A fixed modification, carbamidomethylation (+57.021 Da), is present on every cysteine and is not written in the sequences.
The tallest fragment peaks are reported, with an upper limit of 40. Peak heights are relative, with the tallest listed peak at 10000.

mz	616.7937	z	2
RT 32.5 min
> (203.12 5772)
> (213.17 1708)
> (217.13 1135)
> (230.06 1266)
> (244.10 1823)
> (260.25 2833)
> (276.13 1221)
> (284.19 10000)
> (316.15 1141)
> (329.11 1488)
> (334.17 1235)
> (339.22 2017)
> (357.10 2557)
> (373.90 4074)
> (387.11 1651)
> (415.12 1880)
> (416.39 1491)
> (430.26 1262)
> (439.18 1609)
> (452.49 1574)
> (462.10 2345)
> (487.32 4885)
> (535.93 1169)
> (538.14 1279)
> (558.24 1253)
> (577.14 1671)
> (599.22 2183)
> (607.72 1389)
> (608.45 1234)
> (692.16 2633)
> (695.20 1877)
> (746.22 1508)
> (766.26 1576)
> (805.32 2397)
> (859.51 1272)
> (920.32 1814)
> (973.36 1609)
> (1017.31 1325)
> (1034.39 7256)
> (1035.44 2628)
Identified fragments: y2 +EK 276.13 | y3 +W 462.10 | y4 +D 577.14 | y5 +D 692.16 | y6 +I 805.32 | y7 +D 920.32 | y8 +N 1034.39 | y8-NH3 1017.31 | precursor-H2O^2+ 607.72 | y8 M+1 1035.44
Likeliest peptide: VVNDIDDWEK (prob. 99%)
Modifications: none; Molecular formula: C54H81N13O20; Calculated mass: 1231.5721 Da; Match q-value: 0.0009; Protein's organism: Bacillus subtilis

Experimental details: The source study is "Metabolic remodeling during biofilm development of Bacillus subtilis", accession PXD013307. Biological source: Bacillus subtilis subsp. subtilis NCIB 3610 = ATCC 6051 = DSM 10. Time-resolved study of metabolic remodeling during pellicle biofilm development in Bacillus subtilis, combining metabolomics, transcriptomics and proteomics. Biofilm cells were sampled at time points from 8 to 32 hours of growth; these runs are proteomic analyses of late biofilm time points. Sample details: strain: NCIB 3610; material: pellicle biofilm cells; time: 28 h. Digestion enzyme: trypsin. Fragmentation | HCD. Low-resolution MS/MS; allow 0.5 m/z on fragment masses.